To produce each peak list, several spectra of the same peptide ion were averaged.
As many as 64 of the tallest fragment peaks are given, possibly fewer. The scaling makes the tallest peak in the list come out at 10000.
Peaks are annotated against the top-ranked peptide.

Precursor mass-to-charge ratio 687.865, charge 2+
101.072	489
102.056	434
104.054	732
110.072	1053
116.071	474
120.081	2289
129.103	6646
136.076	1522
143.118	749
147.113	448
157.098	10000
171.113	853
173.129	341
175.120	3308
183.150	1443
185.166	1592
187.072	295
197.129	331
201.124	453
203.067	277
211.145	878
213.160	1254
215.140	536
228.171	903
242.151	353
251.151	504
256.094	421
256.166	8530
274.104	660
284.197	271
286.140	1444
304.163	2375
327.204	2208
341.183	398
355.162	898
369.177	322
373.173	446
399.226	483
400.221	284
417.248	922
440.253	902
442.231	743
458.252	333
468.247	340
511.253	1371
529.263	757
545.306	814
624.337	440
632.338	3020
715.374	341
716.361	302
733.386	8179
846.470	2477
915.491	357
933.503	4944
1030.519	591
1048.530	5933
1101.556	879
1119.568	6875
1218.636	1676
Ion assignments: 101.072 imm(Q), 102.056 imm(E), 129.103 a1, 143.118 internal VA-28, 157.098 b1, 171.113 internal VA, 173.129 internal SI-28, 175.120 y1, 187.072 internal AD, 197.129 internal IT-18, 201.124 internal SI, 203.067 internal DS, 215.140 internal IT, 228.171 a2, 242.151 internal QL, 256.094 internal ADS-18, 256.166 b2, 274.104 internal ADS, 286.140 internal VAD, 304.163 y2, 327.204 b3, 373.173 internal VADS, 400.221 y3-17, 417.248 y3, 442.231 b4, 458.252 y8-18(2+), 511.253 b5-18, 529.263 b5, 545.306 y4, 624.337 b6-18, 632.338 y5, 715.374 y6-18, 716.361 y6-17, 733.386 y6, 846.470 y7, 915.491 y8-18, 933.503 y8, 1030.519 y9-18, 1048.530 y9, 1101.556 y10-18, 1119.568 y10, 1218.636 y11
Top candidate: (carb)-LVADSITSQLER, 0.99
Bond coverage: 11 of 11
Protein match: Small ribosomal subunit protein uS3 (rpsC, P0A7V3)
Taxon: Escherichia coli

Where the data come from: Source species: Escherichia coli. MS2 fragmentation method: HCD.